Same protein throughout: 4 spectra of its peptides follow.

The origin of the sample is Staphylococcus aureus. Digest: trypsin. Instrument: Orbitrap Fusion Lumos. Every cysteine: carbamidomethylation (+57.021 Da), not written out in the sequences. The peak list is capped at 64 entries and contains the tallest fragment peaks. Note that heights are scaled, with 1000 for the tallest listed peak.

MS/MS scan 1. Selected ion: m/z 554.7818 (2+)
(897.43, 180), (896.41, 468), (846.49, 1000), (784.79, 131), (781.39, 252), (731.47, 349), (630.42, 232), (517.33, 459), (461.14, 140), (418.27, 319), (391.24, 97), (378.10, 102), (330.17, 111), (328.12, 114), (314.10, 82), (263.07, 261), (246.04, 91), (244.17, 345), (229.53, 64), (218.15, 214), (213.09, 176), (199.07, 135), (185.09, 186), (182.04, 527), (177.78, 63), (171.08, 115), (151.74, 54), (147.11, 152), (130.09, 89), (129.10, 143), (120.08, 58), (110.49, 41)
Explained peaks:
y1-H2O+	129.10
y1-NH3+	130.09
y1+	147.11
b2-CH4SO+	199.07
y2+	218.15
b2+	263.07
b3-CH4SO+	314.10
int(DTI)	330.17
b3+	378.10
y4+	418.27
b4-H2O+	461.14
y5+	517.33
y6+	630.42
y7+	731.47
y8+	846.49
Match: DM(ox)DTIVSLAK
P(correct): 99%
Next best: none

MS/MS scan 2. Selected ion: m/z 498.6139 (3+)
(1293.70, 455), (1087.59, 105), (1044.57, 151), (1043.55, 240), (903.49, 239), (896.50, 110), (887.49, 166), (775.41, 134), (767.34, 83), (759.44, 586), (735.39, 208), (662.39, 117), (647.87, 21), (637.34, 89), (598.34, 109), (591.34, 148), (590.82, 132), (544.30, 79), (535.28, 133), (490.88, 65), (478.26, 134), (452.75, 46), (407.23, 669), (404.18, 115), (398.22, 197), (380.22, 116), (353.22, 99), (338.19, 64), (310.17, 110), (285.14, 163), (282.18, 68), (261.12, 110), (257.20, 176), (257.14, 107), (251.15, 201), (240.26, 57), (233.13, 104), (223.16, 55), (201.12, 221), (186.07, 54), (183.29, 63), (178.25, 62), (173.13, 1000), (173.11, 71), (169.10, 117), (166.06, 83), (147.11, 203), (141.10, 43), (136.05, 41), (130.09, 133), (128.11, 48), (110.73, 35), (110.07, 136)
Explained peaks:
Imm-H	110.07
y1-NH3+	130.09
int(PA-CO)	141.10
y1+	147.11
int(PA)	169.10
a2+	173.13
b2+	201.12
int(LH-CO)	223.16
int(PY-CO)	233.13
int(LH)	251.15
int(HF-CO)	257.14
int(PY)	261.12
int(PAL)	282.18
int(HF)	285.14
y2+	310.17
int(PALA)	353.22
y7++	380.22
int(LHF)	398.22
y3+	407.23
y4+	478.26
int(LHFH)	535.28
b10++	544.30
y10++	590.82
b5+	598.34
y6+	662.39
b6+	735.39
y7+	759.44
y8+	896.50
b8+	903.49
y9+	1043.55
b10+	1087.59
y11+	1293.70
Match: TVLHFHPALAPYK
P(correct): 99%
Next best: none

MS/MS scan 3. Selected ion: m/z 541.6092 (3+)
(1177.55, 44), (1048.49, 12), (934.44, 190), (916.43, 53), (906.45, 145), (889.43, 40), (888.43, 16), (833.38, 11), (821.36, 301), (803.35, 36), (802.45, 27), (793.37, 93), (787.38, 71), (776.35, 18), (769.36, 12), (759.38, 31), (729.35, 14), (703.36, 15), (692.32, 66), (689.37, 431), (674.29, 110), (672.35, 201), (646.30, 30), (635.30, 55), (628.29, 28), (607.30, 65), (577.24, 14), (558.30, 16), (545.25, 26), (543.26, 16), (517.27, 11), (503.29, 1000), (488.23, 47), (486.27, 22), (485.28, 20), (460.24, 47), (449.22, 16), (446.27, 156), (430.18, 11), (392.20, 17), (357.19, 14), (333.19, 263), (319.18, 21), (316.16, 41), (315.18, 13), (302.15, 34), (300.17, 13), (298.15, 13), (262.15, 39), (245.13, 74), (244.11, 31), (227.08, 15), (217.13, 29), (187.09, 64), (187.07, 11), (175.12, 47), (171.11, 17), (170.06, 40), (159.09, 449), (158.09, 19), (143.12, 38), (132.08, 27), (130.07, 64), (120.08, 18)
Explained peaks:
Imm-F	120.08
int(GI-CO)	143.12
y1-NH3+	158.09
Imm-W	159.09
int(GI)	171.11
y1+	175.12
int(GE)	187.07
a2+	217.13
int(GW)	244.11
b2+	245.13
y2+	262.15
int(LW)	300.17
int(PFG)	302.15
y3-H2O+	315.18
y3-NH3+	316.16
y3+	333.19
int(LWG)	357.19
b3+	392.20
int(GWGE)	430.18
y4+	446.27
b4+	449.22
y12+++	460.24
y5-H2O+	485.28
y5-NH3+	486.27
int(PFGW)	488.23
y5+	503.29
int(PFGWG)	545.25
y11-H2O++	607.30
b5+	635.30
y6-NH3+	672.35
int(PFGWGE)	674.29
y6+	689.37
b6+	692.32
a7+	793.37
y7+	802.45
b7-H2O+	803.35
b7+	821.36
a8+	906.45
b8-H2O+	916.43
b8+	934.44
b10+	1177.55
Match: FPFGWGELWGIASR
P(correct): 99%
Next best: none

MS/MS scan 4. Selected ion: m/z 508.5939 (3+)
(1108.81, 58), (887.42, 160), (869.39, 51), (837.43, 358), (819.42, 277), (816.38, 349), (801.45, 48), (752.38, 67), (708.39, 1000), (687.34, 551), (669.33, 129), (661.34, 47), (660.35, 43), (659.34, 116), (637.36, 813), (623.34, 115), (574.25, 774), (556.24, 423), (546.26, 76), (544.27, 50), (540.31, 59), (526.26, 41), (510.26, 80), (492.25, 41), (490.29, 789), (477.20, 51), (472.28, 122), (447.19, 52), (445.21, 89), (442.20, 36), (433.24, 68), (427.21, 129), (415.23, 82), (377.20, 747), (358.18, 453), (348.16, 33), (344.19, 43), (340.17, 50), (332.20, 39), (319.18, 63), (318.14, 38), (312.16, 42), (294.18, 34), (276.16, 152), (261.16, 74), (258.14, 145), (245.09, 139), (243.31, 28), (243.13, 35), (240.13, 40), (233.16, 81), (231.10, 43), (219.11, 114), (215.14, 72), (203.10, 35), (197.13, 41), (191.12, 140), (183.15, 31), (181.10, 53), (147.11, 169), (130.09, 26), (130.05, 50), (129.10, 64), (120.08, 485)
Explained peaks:
Imm-F	120.08
y1-H2O+	129.10
y1-NH3+	130.09
y1+	147.11
b2-CH4SO+	181.10
int(AF-CO)	191.12
int(LT-H2O)	197.13
int(TE-CO)	203.10
int(LT)	215.14
int(AF)	219.11
int(TE)	231.10
int(FL-CO)	233.16
int(EL)	243.13
b2+	245.09
y2-H2O+	258.14
int(FL)	261.16
y2+	276.16
b3-CH4SO+	294.18
y5++	319.18
int(AFL)	332.20
b3-H2O+	340.17
int(EAF)	348.16
b3+	358.18
y3+	377.20
int(AFLT)	433.24
b4+	445.21
y4-H2O+	472.28
y4+	490.29
b5-CH4SO+	510.26
a5+	546.26
b5-H2O+	556.24
b5+	574.25
b6-CH4SO+	623.34
y5+	637.36
b6-H2O+	669.33
b6+	687.34
y6+	708.39
b7-CH4SO+	752.38
b7+	816.38
y7-H2O+	819.42
y7+	837.43
b8+	887.42
Match: M(ox)PISELEAFLTEK
P(correct): 99%
Next best: none

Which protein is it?
Glycine--tRNA ligase (glyQS, P67034).

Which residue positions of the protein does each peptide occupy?
DMDTIVSLAK (4-13), FPFGWGELWGIASR (284-297), TVLHFHPALAPYK (360-372), MPISELEAFLTEK (448-460).

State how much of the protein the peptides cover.
The coverage comes to 50 of 463 residues, or 11%.